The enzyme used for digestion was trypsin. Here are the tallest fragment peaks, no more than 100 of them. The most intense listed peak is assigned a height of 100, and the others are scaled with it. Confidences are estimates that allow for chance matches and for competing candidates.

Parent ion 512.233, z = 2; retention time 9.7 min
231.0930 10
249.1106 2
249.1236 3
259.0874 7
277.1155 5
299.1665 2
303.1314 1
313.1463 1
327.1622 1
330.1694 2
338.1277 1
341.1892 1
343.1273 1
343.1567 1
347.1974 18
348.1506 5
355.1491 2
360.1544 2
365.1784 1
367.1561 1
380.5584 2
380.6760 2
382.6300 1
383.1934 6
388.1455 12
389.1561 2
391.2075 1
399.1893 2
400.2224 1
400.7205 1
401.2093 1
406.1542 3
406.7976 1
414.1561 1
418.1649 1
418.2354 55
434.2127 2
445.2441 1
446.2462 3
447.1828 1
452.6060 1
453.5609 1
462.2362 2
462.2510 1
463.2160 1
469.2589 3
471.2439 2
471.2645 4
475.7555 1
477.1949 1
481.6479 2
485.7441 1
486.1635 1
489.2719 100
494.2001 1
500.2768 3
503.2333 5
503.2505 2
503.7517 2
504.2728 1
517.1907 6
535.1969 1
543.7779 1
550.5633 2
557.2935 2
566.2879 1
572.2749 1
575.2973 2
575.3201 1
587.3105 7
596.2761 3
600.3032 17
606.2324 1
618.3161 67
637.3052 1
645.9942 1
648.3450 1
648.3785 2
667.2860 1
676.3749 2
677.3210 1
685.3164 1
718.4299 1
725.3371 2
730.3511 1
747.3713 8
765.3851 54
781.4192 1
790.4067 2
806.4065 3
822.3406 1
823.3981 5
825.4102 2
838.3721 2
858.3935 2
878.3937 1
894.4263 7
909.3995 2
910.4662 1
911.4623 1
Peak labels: 347.1974 y3, 418.2354 y4, 489.2719 y5, 618.3161 y6, 765.3851 y7, 383.1934 y7++, 894.4263 y8, 259.0874 b2, 406.1542 b3, 535.1969 b4, 606.2324 b5, 330.1694 y3-NH3, 400.2224 y4-H2O, 401.2093 y4-NH3, 471.2645 y5-H2O, 600.3032 y6-H2O, 747.3713 y7-H2O, 388.1455 b3-H2O, 517.1907 b4-H2O, 231.0930 a2, 503.2333 precursor-H2O++, 277.1155 int. EF, 348.1506 int. FEA, 477.1949 int. EFEA
Sequences that fit:
* EEFEAATAR [firm]
Chemical formula: C43H66N12O17 | Theoretical neutral mass: 1022.4669 Da | Cleavages seen: 6 of 8 | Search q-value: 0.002 | Cleavage: one end was not made by the enzyme